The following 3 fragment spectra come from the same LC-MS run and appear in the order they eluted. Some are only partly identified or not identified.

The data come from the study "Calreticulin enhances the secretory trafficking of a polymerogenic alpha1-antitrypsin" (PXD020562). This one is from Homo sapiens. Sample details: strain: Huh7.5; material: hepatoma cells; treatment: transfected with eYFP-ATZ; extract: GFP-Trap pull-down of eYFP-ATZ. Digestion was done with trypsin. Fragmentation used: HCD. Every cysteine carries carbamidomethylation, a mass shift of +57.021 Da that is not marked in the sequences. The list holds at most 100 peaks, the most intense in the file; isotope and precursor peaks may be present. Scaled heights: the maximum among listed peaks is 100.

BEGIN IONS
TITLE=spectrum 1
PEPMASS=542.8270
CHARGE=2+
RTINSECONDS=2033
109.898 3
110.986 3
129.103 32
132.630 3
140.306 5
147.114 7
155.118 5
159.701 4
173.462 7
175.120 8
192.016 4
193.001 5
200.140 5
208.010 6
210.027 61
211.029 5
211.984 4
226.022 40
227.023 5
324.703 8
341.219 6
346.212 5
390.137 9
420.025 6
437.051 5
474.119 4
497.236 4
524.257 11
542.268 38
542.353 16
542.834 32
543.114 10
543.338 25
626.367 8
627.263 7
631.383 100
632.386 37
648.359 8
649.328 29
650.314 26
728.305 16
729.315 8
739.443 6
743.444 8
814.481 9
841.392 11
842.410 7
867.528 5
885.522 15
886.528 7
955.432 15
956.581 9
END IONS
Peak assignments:
  129.103 y1-18
  147.114 y1
  200.140 b2
  346.212 y3
  542.834 prec(2+)
  543.338 prec(2+) M+1
  626.367 b8
  739.443 b9
  743.444 y8
  814.481 y9
  885.522 y10
  886.528 y10 M+1
ID: KAAAAAAALQAK
Confidence: good
Mods: none; Precursor mass error: -0.5 ppm; Intensity explained: 22%; Protein: Large ribosomal subunit protein uL4 (RPL4, P36578); Neutral mass: 1083.639 Da; Termini: one end was not made by the enzyme

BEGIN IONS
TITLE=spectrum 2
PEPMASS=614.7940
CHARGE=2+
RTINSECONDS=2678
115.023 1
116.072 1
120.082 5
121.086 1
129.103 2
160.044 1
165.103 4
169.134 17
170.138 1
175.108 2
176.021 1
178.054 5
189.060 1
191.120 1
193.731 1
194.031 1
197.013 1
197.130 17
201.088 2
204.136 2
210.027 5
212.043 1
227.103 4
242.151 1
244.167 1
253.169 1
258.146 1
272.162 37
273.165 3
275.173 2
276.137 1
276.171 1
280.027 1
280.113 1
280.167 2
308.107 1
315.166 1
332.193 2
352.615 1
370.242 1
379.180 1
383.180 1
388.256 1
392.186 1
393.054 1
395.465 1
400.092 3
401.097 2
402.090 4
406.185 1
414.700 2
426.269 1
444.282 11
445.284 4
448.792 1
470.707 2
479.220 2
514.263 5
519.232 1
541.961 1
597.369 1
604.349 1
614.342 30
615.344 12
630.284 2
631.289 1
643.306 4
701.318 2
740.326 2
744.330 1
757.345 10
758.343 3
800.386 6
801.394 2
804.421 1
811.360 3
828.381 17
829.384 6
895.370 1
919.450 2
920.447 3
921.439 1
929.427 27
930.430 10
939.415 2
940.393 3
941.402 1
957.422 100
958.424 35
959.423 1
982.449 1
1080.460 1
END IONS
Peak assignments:
  169.134 int(PV-28)
  170.138 int(PV-28) M+1
  175.108 y2
  197.130 int(PV)
  201.088 int(AE)
  227.103 int(EP)
  253.169 b2-17
  272.162 y3
  273.165 y3 M+1
  379.180 b6(2+)
  406.185 b7-17(2+)
  414.700 b7(2+)
  470.707 b8-17(2+)
  479.220 b8(2+)
  514.263 b4
  519.232 b9-17(2+)
  643.306 b5
  740.326 b6-17
  757.345 b6
  758.343 b6 M+1
  800.386 a7
  801.394 a7 M+1
  811.360 b7-17
  828.381 b7
  829.384 b7 M+1
  939.415 b8-18
  940.393 b8-17
  941.402 b8-17 M+1
  957.422 b8
  958.424 b8 M+1
  959.423 b8 M+2
ID: LREDENAEPVG
Confidence: firm
Mods: none; Precursor mass error: +0.2 ppm; Intensity explained: 62%; Protein: Drebrin (DBN1, Q16643); Neutral mass: 1227.573 Da; Termini: one end was not made by the enzyme

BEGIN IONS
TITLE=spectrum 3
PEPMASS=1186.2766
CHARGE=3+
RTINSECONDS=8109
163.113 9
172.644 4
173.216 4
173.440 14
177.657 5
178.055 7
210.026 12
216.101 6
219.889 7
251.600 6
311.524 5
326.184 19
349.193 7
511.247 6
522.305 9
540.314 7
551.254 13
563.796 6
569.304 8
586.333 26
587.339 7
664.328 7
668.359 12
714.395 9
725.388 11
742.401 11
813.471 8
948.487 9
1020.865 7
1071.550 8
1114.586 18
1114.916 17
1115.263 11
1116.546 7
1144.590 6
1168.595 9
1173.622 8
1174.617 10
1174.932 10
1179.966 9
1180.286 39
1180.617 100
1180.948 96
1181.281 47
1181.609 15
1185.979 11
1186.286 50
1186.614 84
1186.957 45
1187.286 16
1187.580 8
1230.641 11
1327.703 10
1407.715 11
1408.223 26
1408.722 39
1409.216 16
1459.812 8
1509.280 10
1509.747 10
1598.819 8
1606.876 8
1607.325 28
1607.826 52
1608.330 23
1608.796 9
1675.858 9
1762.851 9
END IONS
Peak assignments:
  216.101 b2
  326.184 b3-18
  349.193 y3
  522.305 b5-18
  540.314 b5
  551.254 y5
  664.328 y6
  725.388 b7-17
  742.401 b7
  948.487 y9
  1114.586 y32(3+)
  1114.916 y32(3+) M+1
  1180.286 prec-18(3+)
  1180.617 prec-17(3+)
  1180.948 prec-17(3+) M+1
  1181.281 prec-17(3+) M+2
  1181.609 prec-17(3+) M+3
  1186.286 prec(3+)
  1186.614 prec(3+) M+1
  1186.957 prec(3+) M+2
  1187.286 prec(3+) M+3
  1230.641 y24(2+)
  1408.223 y27(2+)
  1408.722 y27(2+) M+1
  1409.216 y27(2+) M+2
  1509.280 y29(2+)
  1598.819 y31-17(2+)
  1607.325 y31(2+)
  1607.826 y31(2+) M+1
  1608.330 y31(2+) M+2
ID: QSKPVTTPEEIAQVATISAN[Deamidated]GDKEIGNIISDAMK
Confidence: tentative
Other candidates: QSKPVTTPEEIAQ[Deamidated]VATISANGDKEIGNIISDAMK (speculative)
The fragments leave the site open.
Protein: 60 kDa heat shock protein, mitochondrial (HSPD1, P10809); Neutral mass: 3555.808 Da